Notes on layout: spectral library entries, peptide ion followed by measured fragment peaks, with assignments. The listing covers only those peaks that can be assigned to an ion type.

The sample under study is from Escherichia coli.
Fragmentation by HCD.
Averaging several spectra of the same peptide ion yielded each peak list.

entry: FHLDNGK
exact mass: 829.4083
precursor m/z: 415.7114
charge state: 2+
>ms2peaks
m/z = 110.072; i = 49; id = Imm-H
m/z = 120.081; i = 39; id = Imm-F
m/z = 129.103; i = 100; id = y1-H2O
m/z = 130.087; i = 26; id = y1-NH3
m/z = 147.113; i = 36; id = y1
m/z = 204.135; i = 19; id = y2
m/z = 251.151; i = 12; id = internal HL
m/z = 257.140; i = 27; id = a2
m/z = 285.135; i = 69; id = b2
m/z = 301.151; i = 10; id = y3-NH3
m/z = 318.178; i = 31; id = y3
m/z = 342.178; i = 83; id = y6++
m/z = 433.205; i = 20; id = y4
m/z = 546.289; i = 57; id = y5
m/z = 683.349; i = 9; id = y6
Confidence in the match: 99%

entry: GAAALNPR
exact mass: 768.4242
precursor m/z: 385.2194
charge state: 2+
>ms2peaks
m/z = 86.097; i = 100; id = Imm-L/I
m/z = 101.071; i = 26; id = a2
m/z = 115.087; i = 9; id = internal AA-CO
m/z = 129.066; i = 24; id = b2
m/z = 143.082; i = 8; id = internal AA
m/z = 157.134; i = 12; id = internal AL-CO
m/z = 175.119; i = 25; id = y1
m/z = 185.128; i = 5; id = internal AL
m/z = 200.103; i = 15; id = b3
m/z = 255.145; i = 6; id = y2-NH3
m/z = 272.171; i = 9; id = y2
m/z = 499.299; i = 24; id = y4
m/z = 570.336; i = 20; id = y5
m/z = 641.373; i = 17; id = y6
Confidence in the match: 99%

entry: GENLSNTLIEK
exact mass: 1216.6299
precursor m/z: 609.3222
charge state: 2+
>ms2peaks
m/z = 102.055; i = 32; id = Imm-E
m/z = 129.102; i = 68; id = y1-H2O
m/z = 130.087; i = 35; id = y1-NH3
m/z = 147.113; i = 64; id = y1
m/z = 159.077; i = 93; id = a2
m/z = 183.113; i = 18; id = internal LS-H2O
m/z = 187.072; i = 100; id = b2
m/z = 187.144; i = 20; id = internal TL-CO
m/z = 200.139; i = 60; id = internal NL-CO
m/z = 201.124; i = 20; id = internal LS
m/z = 215.139; i = 32; id = internal TL
m/z = 228.134; i = 26; id = internal NL
m/z = 258.145; i = 42; id = y2-H2O
m/z = 276.155; i = 44; id = y2
m/z = 285.119; i = 19; id = internal SNT-H2O
m/z = 301.114; i = 70; id = b3
m/z = 303.130; i = 29; id = internal SNT
m/z = 329.182; i = 15; id = internal NTL
m/z = 389.240; i = 39; id = y3
m/z = 502.324; i = 17; id = y4
m/z = 603.373; i = 15; id = y5
m/z = 717.416; i = 26; id = y6
m/z = 804.447; i = 97; id = y7
m/z = 917.532; i = 19; id = y8
m/z = 1031.573; i = 19; id = y9
Confidence in the match: 99%